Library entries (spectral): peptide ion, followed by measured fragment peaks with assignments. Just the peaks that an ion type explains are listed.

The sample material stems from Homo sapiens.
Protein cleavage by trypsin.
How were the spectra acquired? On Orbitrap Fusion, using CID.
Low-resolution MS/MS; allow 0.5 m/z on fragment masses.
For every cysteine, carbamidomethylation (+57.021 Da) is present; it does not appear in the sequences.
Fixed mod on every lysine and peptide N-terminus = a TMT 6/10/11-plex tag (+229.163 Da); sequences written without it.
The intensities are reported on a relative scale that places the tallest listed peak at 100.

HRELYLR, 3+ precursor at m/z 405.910
175.16[23%] [y1],262.31[21%] [b2++],288.29[10%] [y2],326.67[20%] [b3++]
367.32[17%] [b1],400.16[95%] [precursor-H2O+++],451.13[48%] [y3],465.01[73%] [b5++]
521.74[100%] [b6++]
ID confidence: very high, 99%

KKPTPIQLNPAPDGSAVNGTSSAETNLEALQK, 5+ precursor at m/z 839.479
376.43[27%] [y1],487.43[8%] [y2-NH3],504.44[47%] [y2],505.53[6%] [y2 M+1]
617.65[33%] [y3],688.43[25%] [y4],689.55[9%] [y4 M+1],768.57[48%] [b16+++]
797.65[18%] [b8++],801.55[66%] [b17+++],817.44[28%] [y5],818.62[12%] [y5 M+1]
854.71[45%] [b9++],896.76[9%] [y15++],938.71[100%] [b11++],950.54[21%] [b22+++]
1159.96[30%] [y21++]
ID confidence: very high, 99%

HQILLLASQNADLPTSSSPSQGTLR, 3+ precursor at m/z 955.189
609.47[16%] [y12++],666.04[10%] [y13++],674.70[11%] [b10++],710.25[26%] [b11++]
721.45[10%] [b4],722.40[5%] [b4 M+1],767.86[96%] [b12++],815.96[5%] [y16++]
824.39[100%] [b13++],834.39[15%] [b5],835.45[6%] [b5 M+1],845.32[15%] [y8]
923.42[25%] [y18++ or b15++],932.20[11%] [y9],933.23[7%] [y9 M+1],1018.35[11%] [b7]
1019.28[18%] [y10],1020.44[8%] [y10 M+1],1053.60[19%] [b18++],1209.83[14%] [b21++]
1217.34[66%] [y12],1218.35[50%] [y12 M+1],1330.48[5%] [y13],1345.64[12%] [b24++]
ID confidence: very high, 99%